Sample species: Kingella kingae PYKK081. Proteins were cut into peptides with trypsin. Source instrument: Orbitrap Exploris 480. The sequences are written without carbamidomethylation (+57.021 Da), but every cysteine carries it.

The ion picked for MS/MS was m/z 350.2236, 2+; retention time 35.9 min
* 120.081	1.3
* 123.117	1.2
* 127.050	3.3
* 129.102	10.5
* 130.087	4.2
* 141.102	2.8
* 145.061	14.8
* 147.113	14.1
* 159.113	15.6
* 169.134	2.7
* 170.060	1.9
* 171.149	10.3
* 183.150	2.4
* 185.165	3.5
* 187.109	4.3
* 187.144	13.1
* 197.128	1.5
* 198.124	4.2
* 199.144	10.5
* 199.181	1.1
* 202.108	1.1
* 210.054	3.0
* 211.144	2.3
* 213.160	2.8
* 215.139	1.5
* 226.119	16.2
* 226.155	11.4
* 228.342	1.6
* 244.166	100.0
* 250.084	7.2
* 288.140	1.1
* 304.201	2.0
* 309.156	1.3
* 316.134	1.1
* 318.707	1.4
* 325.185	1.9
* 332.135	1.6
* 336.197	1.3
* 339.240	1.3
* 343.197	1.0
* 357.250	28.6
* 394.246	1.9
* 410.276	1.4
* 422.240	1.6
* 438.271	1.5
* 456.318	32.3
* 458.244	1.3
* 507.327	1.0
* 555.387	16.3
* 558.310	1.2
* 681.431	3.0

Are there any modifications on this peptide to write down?
No.

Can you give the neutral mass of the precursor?
Take the m/z, subtract 1.00728, multiply what remains by 2, and you get 698.433 Da.

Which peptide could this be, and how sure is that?
GSVVLPK
Estimated confidence: almost certain, 99%

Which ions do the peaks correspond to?
127.050: b2-H2O
129.102: y1-H2O
130.087: y1-NH3
145.061: b2
147.113: y1
159.113: internal SV-CO
171.149: internal VV-CO
183.150: internal LP-CO
185.165: internal VL-CO
187.109: internal SV
199.144: internal VV
211.144: internal LP
213.160: internal VL
226.119: b3-H2O
226.155: y2-H2O
244.166: y2
325.185: b4-H2O
339.240: y3-H2O
343.197: b4
357.250: y3
438.271: b5-H2O
456.318: y4
555.387: y5

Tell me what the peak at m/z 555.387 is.
Peak at m/z 555.387, assigned y5: the last 5 residues (VVLPK), charge 1+.